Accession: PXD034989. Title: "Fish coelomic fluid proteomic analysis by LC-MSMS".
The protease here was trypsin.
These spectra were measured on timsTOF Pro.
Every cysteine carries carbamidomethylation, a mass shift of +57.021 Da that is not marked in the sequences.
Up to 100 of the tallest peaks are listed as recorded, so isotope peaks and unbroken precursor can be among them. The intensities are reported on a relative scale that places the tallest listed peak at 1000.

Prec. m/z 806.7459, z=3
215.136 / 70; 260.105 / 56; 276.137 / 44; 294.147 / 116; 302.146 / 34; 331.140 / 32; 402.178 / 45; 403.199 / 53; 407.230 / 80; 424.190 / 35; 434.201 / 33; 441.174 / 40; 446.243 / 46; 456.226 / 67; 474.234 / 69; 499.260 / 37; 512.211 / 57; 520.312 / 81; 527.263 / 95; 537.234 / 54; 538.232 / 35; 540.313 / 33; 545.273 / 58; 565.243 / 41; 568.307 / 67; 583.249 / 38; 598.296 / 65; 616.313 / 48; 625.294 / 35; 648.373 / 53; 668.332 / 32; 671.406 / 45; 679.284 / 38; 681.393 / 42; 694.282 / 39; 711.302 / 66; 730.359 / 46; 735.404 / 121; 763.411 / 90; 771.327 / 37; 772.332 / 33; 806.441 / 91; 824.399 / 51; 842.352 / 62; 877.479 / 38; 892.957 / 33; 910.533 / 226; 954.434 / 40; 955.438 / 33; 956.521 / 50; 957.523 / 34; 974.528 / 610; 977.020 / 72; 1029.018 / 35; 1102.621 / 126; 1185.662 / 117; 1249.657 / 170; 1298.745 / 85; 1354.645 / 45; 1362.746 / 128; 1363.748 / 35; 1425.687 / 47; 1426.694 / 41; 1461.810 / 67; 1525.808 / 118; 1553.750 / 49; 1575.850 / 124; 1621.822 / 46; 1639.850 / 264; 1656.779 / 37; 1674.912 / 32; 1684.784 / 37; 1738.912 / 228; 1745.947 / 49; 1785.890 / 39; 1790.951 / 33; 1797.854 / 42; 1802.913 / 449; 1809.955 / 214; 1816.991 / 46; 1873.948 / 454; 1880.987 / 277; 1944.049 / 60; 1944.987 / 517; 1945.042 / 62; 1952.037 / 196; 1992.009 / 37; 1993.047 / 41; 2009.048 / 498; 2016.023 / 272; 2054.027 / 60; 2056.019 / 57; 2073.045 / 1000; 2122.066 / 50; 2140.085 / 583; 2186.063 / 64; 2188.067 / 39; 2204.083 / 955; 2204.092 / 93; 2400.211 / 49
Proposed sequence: TLMGAAAYNYIM(ox)KPAASGALIM(ox)K
Reliability: secure
Alternative assignments: none
Chemical formula: C107H176N26O31S3; Monoisotopic mass: 2417.2157 Da; Mass error: +0.1 ppm; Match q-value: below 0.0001; Residues whose order the peaks leave open: T1-L2, G18-A19, M22-K23
Peak labels:
* 215.136 = b2
* 260.105 = internal MGA
* 276.137 = y2-18
* 294.147 = y2
* 331.140 = internal MGAA
* 403.199 = b4
* 407.230 = y3
* 424.190 = internal YIM(ox)
* 441.174 = internal YNY
* 446.243 = a5
* 456.226 = b5-18
* 474.234 = b5
* 512.211 = internal AYNY
* 520.312 = y4
* 527.263 = b6-18
* 538.232 = internal NYIM(ox)
* 545.273 = b6
* 598.296 = b7-18
* 616.313 = b7
* 648.373 = y6
* 671.406 = y7-64
* 735.404 = y7
* 763.411 = y14^2
* 877.479 = y9
* 892.957 = y16-18^2
* 910.533 = y10-64
* 956.521 = y10-18
* 957.523 = y10-18 iso1
* 974.528 = y10
* 1102.621 = y11
* 1185.662 = y12-64
* 1249.657 = y12
* 1298.745 = y13-64
* 1362.746 = y13
* 1363.748 = y13 iso1
* 1461.810 = y14-64
* 1525.808 = y14
* 1575.850 = y15-64
* 1621.822 = y15-18
* 1639.850 = y15
* 1738.912 = y16-64
* 1785.890 = y16-17
* 1802.913 = y16
* 1809.955 = y17-64
* 1873.948 = y17
* 1880.987 = y18-64
* 1944.987 = y18
* 2009.048 = y20-64
* 2016.023 = y19
* 2056.019 = y20-17
* 2073.045 = y20
* 2140.085 = y21-64
* 2186.063 = y21-18
* 2204.092 = y21